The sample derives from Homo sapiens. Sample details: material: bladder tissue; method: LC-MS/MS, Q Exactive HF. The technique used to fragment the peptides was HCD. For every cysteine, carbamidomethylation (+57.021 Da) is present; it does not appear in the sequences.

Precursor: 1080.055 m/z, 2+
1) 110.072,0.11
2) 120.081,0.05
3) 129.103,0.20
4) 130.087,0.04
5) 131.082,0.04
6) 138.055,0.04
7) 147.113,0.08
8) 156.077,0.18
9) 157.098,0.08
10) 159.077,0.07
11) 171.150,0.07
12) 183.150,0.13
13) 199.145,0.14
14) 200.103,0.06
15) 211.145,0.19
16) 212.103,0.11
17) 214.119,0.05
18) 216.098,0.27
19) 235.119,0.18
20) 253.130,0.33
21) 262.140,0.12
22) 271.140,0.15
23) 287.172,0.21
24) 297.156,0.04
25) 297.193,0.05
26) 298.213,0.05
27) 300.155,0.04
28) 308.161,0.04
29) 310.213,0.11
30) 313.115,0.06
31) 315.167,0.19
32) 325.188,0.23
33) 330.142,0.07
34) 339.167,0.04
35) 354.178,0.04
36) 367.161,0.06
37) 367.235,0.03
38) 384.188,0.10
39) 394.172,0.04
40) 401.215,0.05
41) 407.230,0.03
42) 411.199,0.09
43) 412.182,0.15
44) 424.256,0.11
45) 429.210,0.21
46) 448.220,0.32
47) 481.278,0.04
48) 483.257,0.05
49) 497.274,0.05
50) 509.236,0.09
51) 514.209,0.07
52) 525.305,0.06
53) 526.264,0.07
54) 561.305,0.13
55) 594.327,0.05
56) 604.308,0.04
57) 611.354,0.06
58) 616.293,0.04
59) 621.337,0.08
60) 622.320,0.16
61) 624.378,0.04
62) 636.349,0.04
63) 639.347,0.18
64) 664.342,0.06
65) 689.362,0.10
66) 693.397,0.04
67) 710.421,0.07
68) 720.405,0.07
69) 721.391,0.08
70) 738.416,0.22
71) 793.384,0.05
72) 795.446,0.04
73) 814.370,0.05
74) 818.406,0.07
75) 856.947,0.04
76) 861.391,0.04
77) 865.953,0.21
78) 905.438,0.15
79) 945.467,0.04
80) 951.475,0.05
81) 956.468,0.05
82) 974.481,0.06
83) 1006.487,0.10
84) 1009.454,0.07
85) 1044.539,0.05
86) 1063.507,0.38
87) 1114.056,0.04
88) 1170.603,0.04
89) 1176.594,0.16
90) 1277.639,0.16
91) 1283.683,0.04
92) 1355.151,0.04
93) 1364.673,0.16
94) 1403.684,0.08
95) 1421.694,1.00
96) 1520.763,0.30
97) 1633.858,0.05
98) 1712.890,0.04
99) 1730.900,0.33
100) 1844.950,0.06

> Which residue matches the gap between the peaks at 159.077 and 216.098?
Difference 57.021, in line with glycine (G) (residue mass 57.021).

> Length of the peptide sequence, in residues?
The peptide is 21 residues long.

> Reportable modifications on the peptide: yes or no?
No, there is none to report.

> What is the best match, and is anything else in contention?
{"SAGVNPLVGSTLGTSEQIWDK": 0.99}

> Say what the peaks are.
y1	147.113
y2	262.140
y3	448.220
y4	561.305
y5	689.362
y6	818.406
y7	905.438
y8	1006.487
y9	1063.507
y10	1176.594
y11	1277.639
y12	1364.673
y13	1421.694
y14	1520.763
y15	1633.858
y16	1730.900
y16^2	865.953
y17	1844.950
b2	159.077
b3	216.098
b4	315.167
b5	429.210
b6	526.264
b7	639.347
b8	738.416
y1-H2O	129.103
y1-NH3	130.087
y13-H2O	1403.684
y16-H2O	1712.890
y16-H2O^2	856.947
b4-H2O	297.156
b5-H2O	411.199
b5-NH3	412.182
b6-NH3	509.236
b7-H2O	621.337
b7-NH3	622.320
b8-H2O	720.405
b8-NH3	721.391
a2	131.082
a4	287.172
a5	401.215
a7	611.354
a8	710.421
int GV	157.098
int PL-CO	183.150
int PL	211.145
int NP	212.103
int VN	214.119
int GVN	271.140
int PLV	310.213
int NPL	325.188
int PLVG	367.235
int VNPL	424.256

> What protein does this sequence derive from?
Dehydrogenase/reductase SDR family member 2, mitochondrial (DHRS2, Q13268), residues 120 to 140.

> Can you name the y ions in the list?
y1, y2, y3, y4, y5, y6, y7, y8, y9, y10, y11, y12, y13, y14, y15, y16 and y17.

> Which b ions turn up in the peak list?
b2, b3, b4, b5, b6, b7 and b8.